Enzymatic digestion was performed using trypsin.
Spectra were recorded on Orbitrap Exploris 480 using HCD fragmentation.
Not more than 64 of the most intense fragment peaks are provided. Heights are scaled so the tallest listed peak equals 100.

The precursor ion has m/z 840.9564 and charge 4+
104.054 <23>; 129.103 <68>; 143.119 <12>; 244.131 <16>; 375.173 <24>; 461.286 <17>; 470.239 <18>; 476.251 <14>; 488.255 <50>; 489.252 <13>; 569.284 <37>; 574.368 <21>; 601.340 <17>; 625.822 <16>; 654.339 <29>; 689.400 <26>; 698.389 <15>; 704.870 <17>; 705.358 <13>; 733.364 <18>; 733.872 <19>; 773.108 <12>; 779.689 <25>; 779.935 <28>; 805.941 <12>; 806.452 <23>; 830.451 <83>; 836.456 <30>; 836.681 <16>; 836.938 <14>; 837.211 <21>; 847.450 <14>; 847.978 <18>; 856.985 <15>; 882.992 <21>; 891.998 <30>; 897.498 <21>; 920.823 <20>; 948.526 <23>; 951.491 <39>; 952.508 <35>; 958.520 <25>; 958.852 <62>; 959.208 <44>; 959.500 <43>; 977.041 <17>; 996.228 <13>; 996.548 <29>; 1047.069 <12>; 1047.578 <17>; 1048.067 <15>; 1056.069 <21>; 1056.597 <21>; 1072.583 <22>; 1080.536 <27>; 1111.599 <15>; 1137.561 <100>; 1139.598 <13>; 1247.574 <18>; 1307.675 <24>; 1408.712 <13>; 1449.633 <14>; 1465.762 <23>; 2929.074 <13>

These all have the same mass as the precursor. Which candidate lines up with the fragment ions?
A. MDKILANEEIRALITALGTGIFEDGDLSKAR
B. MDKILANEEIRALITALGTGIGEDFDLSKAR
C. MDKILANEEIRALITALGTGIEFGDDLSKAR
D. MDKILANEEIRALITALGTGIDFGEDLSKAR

B

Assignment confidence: 0.99
Peak assignments: 461.286 y4, 574.368 y5 +L, 689.400 y6 +D, 836.456 y7 +F, 951.491 y8 +D, 476.251 y8(2+), 1080.536 y9 +E, 1137.561 y10 +G, 569.284 y10(2+), 625.822 y11(2+) +I, 1307.675 y12 +G, 654.339 y12(2+), 1408.712 y13 +T, 704.870 y13(2+), 470.239 y13(3+), 733.364 y14(2+) +G, 489.252 y14(3+), 773.108 y22(3+), 920.823 y26(3+), 958.520 y27(3+) +L, 996.228 y28(3+) +I, 375.173 b3 +MDK, 488.255 b4 +I, 601.340 b5 +L, 805.941 b14(2+), 891.998 b16(2+) +TA, 948.526 b17(2+) +L, 977.041 b18(2+) +G, 1056.069 b20(2+) +TG, 1139.598 b10-H2O, 847.978 b15-NH3(2+), 882.992 b16-H2O(2+), 1047.069 b20-H2O(2+), 1047.578 b20-NH3(2+), 836.681 precursor-NH3(4+), 244.131 internal DK, 104.054 Imm-M, 836.938 precursor-NH3(4+) isotope, 958.852 y27(3+) isotope